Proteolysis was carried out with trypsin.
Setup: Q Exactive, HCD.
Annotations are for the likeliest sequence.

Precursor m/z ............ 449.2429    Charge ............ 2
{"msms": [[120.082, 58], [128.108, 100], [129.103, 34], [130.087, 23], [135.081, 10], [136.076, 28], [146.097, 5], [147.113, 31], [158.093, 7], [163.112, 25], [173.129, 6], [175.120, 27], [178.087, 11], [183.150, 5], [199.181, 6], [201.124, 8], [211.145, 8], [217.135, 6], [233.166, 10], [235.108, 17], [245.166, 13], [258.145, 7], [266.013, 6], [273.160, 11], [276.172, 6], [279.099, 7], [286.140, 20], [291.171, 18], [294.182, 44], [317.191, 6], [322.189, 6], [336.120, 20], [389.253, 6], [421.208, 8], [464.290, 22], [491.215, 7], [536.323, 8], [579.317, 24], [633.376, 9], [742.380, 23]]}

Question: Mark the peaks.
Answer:
ion	m/z
imm F	120.082
a(1)	128.108
y(1)-H2O	129.103
y(1)-NH3	130.087
imm Y	136.076
y(1)	147.113
y(2)-H2O	276.172
int. YD	279.099
int. DGL	286.140
a(2)	291.171
y(2)	294.182
int. YDG	336.120
y(4)	464.290
b(4)	491.215
y(5)	579.317
y(6)	742.380

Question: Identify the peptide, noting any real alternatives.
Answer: [+42.0106]-LYDGLFK
Certainty: 90%
Could also be: none

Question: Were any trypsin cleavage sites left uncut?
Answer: Count: 0.